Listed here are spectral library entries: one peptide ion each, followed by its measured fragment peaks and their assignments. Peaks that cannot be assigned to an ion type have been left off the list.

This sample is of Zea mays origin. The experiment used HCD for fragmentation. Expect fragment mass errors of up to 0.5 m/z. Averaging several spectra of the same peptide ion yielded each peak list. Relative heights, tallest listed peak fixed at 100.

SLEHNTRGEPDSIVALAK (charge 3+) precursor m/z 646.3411
- 147.2=39 y1
- 173.1=78 a2
- 201.1=28 b2
- 218.2=39 y2
- 402.3=26 y4
- 512.9=33 b9++ or b14+++
- 536.9=49 y15+++
- 614.7=26 y6
- 619.1=26 b11++
- 640.5=23 parent-H2O+++
- 653.5=25 b12-H2O++
- 662.5=55 b12++
- 701.6=23 y7
- 710.1=44 b13-H2O++
- 719.1=74 b13++
- 736.2=49 y14++
- 768.7=72 b14++
- 804.3=100 b15++ or y15++
- 869.2=62 y16++
- 895.6=76 b8
- 1024.6=36 b9
Confidence in the match: very strong

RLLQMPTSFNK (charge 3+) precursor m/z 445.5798
- 130.1=8 y1-NH3
- 147.1=10 y1
- 242.2=7 a2
- 261.2=15 y2
- 270.2=14 b2
- 347.2=7 y6++
- 355.3=12 a3
- 383.3=38 b3
- 384.4=7 b3 isotope
- 408.3=10 y3
- 483.4=33 a4
- 494.4=8 b4-NH3
- 495.3=17 y4
- 511.4=100 b4
- 512.4=17 b4 isotope
- 596.4=16 y5
- 597.4=8 y5 isotope
- 642.5=16 b5
- 675.4=9 y6-H2O
- 693.5=29 y6
- 694.4=7 y6 isotope
Confidence in the match: very strong

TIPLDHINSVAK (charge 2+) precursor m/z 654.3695
- 147.1=7 y1
- 187.2=43 a2
- 201.1=3 y2-NH3
- 215.2=5 b2
- 218.2=8 y2
- 384.9=3 y7++
- 442.4=9 y8++
- 498.9=6 y9++
- 518.4=8 y5
- 547.6=100 y10++
- 631.4=7 y6
- 768.6=12 y7
- 769.5=3 y7 isotope
- 876.6=7 a8
- 883.6=16 y8
- 884.6=4 y8 isotope
- 996.6=7 y9
- 1093.7=26 y10
- 1094.7=9 y10 isotope
Confidence in the match: very strong